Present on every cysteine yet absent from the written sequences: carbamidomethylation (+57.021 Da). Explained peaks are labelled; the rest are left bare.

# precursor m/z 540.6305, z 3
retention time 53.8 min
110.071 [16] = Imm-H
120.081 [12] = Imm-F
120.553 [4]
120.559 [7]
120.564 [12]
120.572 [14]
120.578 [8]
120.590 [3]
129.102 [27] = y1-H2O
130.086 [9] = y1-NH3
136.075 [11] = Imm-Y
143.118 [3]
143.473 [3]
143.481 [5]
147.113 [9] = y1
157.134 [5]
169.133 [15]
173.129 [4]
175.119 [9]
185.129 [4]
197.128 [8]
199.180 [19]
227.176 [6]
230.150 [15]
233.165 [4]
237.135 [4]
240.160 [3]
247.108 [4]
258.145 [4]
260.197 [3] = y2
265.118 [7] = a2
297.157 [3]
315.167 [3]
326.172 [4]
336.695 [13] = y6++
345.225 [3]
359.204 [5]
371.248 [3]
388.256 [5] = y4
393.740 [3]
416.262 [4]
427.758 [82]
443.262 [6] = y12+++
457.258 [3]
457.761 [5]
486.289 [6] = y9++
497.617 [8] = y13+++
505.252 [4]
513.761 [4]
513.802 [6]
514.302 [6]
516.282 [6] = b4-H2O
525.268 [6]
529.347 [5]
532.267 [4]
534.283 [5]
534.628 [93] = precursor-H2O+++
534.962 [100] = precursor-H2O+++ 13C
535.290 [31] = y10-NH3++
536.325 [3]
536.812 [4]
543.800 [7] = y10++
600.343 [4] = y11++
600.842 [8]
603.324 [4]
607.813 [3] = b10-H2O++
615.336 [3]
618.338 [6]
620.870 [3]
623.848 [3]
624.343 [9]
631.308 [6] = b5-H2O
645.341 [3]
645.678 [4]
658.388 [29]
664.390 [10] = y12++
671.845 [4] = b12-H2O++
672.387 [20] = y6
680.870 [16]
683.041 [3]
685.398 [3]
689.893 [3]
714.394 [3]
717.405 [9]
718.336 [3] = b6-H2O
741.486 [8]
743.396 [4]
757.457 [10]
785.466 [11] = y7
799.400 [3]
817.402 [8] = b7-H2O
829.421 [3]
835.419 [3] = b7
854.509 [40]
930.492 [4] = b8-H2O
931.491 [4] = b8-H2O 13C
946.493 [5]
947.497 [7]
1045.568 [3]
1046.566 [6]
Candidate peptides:
1) EYKIDSVIHFAGLK - 0.99
Mods: none
Molecular formula: C76H118N18O21
Backbone bonds with an ion: 10 of 13
Precursor neutral mass: 1618.870 Da
Order not fixed by the main ion series: S6-V7, H9-F10, A11-G12

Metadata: Proteins were subjected to digestion with trypsin. MS used: Orbitrap Ascend.